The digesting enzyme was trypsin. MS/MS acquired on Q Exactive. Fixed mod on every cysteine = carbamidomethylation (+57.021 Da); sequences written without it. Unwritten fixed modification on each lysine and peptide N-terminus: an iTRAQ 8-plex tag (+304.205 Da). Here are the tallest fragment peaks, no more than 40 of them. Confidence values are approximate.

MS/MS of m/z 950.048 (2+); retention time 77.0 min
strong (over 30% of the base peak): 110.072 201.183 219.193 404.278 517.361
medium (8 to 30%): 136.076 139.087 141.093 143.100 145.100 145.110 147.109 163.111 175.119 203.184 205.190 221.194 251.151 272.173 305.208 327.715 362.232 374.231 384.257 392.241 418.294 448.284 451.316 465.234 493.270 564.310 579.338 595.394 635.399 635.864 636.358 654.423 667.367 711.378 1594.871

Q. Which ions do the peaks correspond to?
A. y1+ 175.119, y2+ 272.173, y5+ 595.394, b1+ 362.232, b2+ 493.270, b3+ 564.310, b4+ 711.378, imm H 110.072

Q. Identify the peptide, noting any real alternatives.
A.
1. GMAFLHTLEPLIPR (99%)

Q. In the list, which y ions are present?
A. y1, y2 and y5.

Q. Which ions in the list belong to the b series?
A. b1, b2, b3 and b4.